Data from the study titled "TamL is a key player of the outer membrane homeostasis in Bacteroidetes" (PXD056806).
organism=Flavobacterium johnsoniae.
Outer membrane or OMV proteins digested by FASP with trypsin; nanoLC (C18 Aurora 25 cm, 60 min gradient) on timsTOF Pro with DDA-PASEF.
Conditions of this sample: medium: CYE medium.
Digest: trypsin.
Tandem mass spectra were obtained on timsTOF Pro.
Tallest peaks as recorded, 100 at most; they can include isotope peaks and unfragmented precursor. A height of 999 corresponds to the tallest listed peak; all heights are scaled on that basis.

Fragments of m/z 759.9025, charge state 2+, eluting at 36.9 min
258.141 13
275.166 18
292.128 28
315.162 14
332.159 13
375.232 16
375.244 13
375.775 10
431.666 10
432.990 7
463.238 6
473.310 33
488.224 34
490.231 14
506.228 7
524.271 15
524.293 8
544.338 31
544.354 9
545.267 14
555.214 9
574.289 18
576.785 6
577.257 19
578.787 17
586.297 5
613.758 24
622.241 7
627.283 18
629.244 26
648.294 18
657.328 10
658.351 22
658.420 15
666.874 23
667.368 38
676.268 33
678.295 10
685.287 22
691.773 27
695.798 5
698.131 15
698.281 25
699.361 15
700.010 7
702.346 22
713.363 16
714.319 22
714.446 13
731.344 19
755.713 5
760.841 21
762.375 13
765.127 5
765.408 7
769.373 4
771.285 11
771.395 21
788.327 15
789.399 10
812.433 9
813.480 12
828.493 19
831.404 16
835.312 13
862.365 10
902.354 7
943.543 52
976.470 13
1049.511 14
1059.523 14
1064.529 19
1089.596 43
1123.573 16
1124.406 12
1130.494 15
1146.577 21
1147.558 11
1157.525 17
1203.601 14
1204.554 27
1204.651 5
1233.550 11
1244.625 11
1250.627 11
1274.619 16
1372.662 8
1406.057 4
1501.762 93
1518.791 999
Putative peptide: DAKDFNNGIAVVQK
Conf.: highly likely
Mods: none; Chemical formula: C66H107N19O22; Error: +4.4 ppm; Matched intensity: 13%; Protein's organism: Flavobacterium johnsoniae; Order not shown by the fragments: D1-A2
Identified fragments:
275.166,y2
473.310,y4
544.338,y5
714.446,y7
828.493,y8
1089.596,y10
666.874,y12++
315.162,b3
577.257,b5
862.365,b8
488.224,b9++
1244.625,b12
1372.662,b13
258.141,y2-NH3
658.351,y12-NH3++
788.327,b7-NH3